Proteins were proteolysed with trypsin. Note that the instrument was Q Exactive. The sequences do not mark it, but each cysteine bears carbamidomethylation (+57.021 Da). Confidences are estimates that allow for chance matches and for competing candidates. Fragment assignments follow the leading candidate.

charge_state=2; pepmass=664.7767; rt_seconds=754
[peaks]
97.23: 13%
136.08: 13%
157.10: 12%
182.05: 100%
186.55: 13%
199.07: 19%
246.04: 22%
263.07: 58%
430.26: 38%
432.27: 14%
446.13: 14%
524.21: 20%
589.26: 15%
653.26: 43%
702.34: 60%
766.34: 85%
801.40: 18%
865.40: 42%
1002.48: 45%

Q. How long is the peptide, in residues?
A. 11 residues in total.

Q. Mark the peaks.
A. {"524.21": "y4", "653.26": "y5 +E", "766.34": "y6 +I", "865.40": "y7 +V", "263.07": "b2 +DM[+15.9949]", "589.26": "y5-CH4SO", "702.34": "y6-CH4SO", "199.07": "b2-CH4SO", "446.13": "b4-H2O"}

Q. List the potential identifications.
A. DM[+15.9949]NSVIEDM[+15.9949]SR 99%

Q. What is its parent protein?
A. TonB-dependent transporter Oar (oar, P38370), residues 790 to 800 (shared; other genes: 1).

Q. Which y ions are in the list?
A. y4, y5, y6 and y7.